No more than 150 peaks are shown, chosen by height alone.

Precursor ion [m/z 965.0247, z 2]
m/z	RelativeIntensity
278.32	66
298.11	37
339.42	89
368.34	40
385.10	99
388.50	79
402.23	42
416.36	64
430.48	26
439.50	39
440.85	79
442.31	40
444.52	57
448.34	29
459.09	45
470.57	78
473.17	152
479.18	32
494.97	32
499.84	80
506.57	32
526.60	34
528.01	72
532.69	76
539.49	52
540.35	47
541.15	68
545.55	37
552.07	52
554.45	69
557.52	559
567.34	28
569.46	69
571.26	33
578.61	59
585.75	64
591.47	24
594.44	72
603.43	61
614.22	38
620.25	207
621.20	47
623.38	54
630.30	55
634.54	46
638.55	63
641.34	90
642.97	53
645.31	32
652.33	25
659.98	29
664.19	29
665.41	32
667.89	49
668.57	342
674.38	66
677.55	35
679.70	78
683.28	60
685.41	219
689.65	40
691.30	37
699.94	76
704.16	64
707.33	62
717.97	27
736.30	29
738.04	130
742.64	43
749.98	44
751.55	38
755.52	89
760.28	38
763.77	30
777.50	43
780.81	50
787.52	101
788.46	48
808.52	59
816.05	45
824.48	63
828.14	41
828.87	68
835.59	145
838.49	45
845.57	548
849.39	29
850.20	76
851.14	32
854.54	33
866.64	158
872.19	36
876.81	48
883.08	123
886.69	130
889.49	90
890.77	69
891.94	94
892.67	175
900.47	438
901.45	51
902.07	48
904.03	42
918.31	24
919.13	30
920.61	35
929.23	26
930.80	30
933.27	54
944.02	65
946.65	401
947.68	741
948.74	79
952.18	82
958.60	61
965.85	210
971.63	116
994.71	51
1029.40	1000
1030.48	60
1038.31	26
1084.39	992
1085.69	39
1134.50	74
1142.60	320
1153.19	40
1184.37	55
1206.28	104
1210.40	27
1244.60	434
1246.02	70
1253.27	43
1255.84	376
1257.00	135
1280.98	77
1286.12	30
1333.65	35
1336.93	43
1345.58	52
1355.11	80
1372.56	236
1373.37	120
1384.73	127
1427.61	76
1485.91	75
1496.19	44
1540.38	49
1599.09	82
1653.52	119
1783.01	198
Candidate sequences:
1. SKDLTELLALC(+57.02)QPALEK, 0.99
Mods: carbamidomethylation on C11; Formula: C84H145N21O28S; Matched intensity: 42%; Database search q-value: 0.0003; Order not shown by the fragments: S1-D3, P13-E16
Fragment matches:
  557.52 y_5
  674.38 b_6
  685.41 y_6
  787.52 b_7
  788.46 b_7 isotope
  845.57 y_7
  891.94 b_16++
  900.47 b_8
  901.45 b_8 isotope
  958.60 y_8
  971.63 b_9
  1029.40 y_9
  1030.48 y_9 isotope
  1084.39 b_10
  1142.60 y_10
  1244.60 b_11
  1255.84 y_11
  1257.00 y_11 isotope
  1372.56 b_12
  1373.37 b_12 isotope
  1384.73 y_12
  1485.91 y_13
  1599.09 y_14
  1783.01 b_16

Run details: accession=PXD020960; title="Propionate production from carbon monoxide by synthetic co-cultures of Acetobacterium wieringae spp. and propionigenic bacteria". Organisms in this study: Acetobacterium wieringae and Anaerotignum neopropionicum DSM 3847. Conditions of this sample: strain: Acetobacterium wieringae strain JM + Anaerotignum neopropionicum DSM 3847; material: cell pellet; treatment: carbon monoxide with 20 mM acetate; medium: basal medium with 1 mM formate, 0.1 g/L yeast extract, 20 mM acetate, CO/N2/CO2 (50:30:20) headspace; time: day 4; extract: SDS lysate, in-gel trypsin digest; fraction: gel slice 1. Enzymatic digestion was performed using trypsin. The mass spectrometer used was LTQ Orbitrap, with CID as the fragmentation method. Fragment m/z values are accurate only to about 0.5.